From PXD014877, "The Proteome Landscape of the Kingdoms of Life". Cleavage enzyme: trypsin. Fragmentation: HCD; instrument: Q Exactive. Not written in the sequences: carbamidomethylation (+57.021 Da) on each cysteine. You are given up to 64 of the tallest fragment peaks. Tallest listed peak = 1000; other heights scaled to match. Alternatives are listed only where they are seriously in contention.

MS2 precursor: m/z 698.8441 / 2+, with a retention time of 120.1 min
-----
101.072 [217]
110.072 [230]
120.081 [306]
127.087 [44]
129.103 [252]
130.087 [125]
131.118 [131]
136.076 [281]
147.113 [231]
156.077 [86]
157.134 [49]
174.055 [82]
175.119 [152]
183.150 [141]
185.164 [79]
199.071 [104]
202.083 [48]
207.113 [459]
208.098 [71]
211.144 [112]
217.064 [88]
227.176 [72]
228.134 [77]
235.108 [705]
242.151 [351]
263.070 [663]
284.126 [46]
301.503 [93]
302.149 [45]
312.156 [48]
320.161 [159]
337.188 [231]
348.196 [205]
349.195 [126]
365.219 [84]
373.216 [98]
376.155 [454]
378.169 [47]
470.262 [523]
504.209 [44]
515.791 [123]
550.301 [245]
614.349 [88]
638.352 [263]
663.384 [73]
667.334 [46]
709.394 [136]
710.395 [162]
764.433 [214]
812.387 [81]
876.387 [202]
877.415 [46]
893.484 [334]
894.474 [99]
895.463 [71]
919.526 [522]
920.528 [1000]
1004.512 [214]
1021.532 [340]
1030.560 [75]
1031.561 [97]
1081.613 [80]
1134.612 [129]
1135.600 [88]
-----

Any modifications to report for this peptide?
Yes. Modification(s): oxidation on M1 and oxidation to kynurenine on W10.

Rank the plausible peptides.
M[Oxidation]DLQETINVW[Trp->Kynurenin]K - fairly confident

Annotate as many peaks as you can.
y1 at 147.113; y2 at 337.188; y4 at 550.301; y5 at 663.384; y6 at 764.433; y7 at 893.484; y8 at 1021.532; y9 at 1134.612; b2 at 263.070; b3 at 376.155; b4 at 504.209; y1-H2O at 129.103; y1-NH3 at 130.087; y2-NH3 at 320.161; y8-NH3 at 1004.512; b2-CH4SO at 199.071; b3-CH4SO at 312.156; immonium Q at 101.072

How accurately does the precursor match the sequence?
The theoretical value, m/z 698.8425, yields a relative error of +2.3 ppm.